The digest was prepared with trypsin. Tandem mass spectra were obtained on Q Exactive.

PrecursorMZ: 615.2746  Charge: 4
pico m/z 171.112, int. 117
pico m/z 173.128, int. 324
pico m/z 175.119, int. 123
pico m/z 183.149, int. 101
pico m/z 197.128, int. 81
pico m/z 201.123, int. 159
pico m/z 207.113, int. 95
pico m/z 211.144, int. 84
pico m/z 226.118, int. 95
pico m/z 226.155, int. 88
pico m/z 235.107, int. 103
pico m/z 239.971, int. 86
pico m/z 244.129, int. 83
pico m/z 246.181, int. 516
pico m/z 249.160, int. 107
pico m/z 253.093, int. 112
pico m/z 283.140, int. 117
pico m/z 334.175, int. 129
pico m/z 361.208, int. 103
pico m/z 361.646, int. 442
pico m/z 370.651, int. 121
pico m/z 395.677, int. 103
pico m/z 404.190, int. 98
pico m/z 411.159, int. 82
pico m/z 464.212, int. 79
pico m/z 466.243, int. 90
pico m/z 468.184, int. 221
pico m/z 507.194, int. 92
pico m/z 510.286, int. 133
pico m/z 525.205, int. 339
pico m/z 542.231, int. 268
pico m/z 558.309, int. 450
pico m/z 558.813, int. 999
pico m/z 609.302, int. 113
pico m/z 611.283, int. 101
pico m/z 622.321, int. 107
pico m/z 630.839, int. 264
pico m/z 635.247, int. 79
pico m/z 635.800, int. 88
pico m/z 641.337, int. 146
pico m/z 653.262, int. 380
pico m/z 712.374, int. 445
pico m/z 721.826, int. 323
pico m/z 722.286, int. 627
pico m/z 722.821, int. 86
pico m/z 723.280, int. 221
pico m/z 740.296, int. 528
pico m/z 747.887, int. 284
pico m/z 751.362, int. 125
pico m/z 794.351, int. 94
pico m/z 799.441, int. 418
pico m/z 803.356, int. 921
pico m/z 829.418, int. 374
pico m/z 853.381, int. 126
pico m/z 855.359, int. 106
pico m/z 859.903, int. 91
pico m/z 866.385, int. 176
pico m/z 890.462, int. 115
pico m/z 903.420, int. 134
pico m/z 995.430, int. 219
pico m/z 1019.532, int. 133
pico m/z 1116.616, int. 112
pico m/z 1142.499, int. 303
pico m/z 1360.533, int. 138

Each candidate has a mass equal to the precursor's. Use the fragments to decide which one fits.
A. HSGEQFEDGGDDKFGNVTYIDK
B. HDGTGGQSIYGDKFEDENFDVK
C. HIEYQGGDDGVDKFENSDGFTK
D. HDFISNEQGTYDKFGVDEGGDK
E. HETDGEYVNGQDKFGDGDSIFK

It's B: HDGTGGQSIYGDKFEDENFDVK. Matches (b and y ions) = 2 for A, 20 for B, 0 for C, 1 for D and 0 for E.

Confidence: 0.99
Fragment matches: 173.128: internal-SI-CO; 201.123: internal-SI; 244.129: internal-DK; 246.181: y2; 253.093: b2; 334.175: internal-IYG; 361.208: y3; 361.646: b8-H2O(2+); 370.651: b8(2+); 411.159: b4; 464.212: internal-YGDK; 468.184: b5; 507.194: b6-H2O; 525.205: b6; 622.321: y5; 635.247: b7-H2O; 635.800: y10(2+); 653.262: b7; 721.826: y12(2+); 722.286: b8-H2O; 740.296: b8; 751.362: y6; 794.351: y13-H2O(2+); 803.356: y13(2+); 853.381: b9; 859.903: y14(2+); 866.385: y7; 903.420: y15(2+); 995.430: y8; 1142.499: y9